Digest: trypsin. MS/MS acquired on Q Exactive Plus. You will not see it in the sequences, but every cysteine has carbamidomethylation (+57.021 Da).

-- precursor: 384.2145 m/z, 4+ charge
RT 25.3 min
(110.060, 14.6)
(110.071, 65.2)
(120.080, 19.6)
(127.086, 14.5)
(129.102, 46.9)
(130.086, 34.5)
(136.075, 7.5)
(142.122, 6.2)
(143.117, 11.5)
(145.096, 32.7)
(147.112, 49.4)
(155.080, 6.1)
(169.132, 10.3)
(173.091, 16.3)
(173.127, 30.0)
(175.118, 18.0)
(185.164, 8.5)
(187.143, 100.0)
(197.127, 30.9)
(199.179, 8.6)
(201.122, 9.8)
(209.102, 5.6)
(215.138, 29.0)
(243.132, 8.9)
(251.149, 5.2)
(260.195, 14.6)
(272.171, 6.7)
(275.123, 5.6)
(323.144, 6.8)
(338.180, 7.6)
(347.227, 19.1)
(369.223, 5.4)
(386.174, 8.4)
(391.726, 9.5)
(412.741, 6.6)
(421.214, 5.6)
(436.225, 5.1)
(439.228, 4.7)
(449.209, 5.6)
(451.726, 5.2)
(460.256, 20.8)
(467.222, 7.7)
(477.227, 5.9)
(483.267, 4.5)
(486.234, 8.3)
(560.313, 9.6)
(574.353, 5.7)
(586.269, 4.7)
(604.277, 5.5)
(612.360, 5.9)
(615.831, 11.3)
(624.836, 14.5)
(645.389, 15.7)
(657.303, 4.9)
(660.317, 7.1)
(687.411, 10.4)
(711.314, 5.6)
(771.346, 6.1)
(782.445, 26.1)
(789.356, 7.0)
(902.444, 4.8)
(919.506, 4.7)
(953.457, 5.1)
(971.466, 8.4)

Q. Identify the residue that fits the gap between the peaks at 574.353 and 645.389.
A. They sit 71.036 apart, and that matches alanine (A) (residue mass 71.037).

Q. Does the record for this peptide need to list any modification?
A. Negative.

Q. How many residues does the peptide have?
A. 14 residues in total.

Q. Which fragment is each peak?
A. {"147.11": "y1", "260.20": "y2", "347.23": "y3", "574.35": "y5", "645.39": "y6", "782.45": "y7", "391.73": "y7 2+", "919.51": "y8", "460.26": "y8 2+", "560.31": "y10 2+", "624.84": "y11 2+", "173.09": "b2", "129.10": "y1-H2O", "130.09": "y1-NH3", "615.83": "y11-H2O 2+", "155.08": "b2-H2O", "436.23": "b8-H2O 2+", "145.10": "a2", "323.14": "int HAN", "338.18": "int SLH", "467.22": "int ESLH", "110.07": "imm. H"}

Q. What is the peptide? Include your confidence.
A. ATIESLHHANISIK
Confidence: secure

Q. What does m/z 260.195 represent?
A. m/z 260.195 is identified as y2, representing the last 2 residues (IK), charge 1+.

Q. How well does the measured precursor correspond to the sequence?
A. Using the theoretical m/z of 384.2150, one obtains an error of -1.4 ppm.

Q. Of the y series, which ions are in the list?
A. y1, y2, y3, y5, y6, y7, y8, y10 and y11.

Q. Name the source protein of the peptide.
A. Plasma membrane ATPase (ATPase2-3A, B7GE53), residues 526 to 539.